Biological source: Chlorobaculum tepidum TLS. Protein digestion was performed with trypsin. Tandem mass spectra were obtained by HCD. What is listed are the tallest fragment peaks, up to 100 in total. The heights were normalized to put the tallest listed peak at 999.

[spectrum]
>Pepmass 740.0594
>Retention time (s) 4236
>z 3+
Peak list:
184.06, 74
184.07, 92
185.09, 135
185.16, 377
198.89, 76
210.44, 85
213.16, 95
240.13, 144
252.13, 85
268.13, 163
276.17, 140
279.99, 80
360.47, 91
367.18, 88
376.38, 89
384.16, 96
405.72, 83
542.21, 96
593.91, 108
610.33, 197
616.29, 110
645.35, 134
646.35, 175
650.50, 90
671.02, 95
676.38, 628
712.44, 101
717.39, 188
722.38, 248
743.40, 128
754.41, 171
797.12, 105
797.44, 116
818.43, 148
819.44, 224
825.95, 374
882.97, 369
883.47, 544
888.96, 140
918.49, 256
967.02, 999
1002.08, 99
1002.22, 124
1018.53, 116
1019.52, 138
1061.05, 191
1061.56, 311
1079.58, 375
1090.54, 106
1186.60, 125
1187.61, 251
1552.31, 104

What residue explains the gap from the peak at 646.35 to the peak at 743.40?
Spacing 97.05 -> proline (P), residue mass 97.05.

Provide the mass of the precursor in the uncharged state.
2217.156 Da; that is (m/z − 1.00728) times 3.

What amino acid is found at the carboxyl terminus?
Arginine, symbol R.

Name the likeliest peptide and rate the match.
PSTPANGSVTARPAPAPIQETR (very high, 99%)

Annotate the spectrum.
185.09 b2, 240.13 internal-APA, 268.13 b3-H2O, 276.17 y2, 645.35 y12-NH3++, 646.35 y5, 743.40 y6, 797.44 y15++, 825.95 y16++, 882.97 y17++, 883.47 y17++ M+1, 918.49 y18++, 967.02 y19++, 1061.05 y21++, 1061.56 y21++ M+1, 1079.58 y10

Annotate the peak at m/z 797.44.
The peak at m/z 797.44 is assigned to y15++, which represents the last 15 residues (SVTARPAPAPIQETR), charge 2+.

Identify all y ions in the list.
y2, y5, y6, y10, y15, y16, y17, y18, y19 and y21.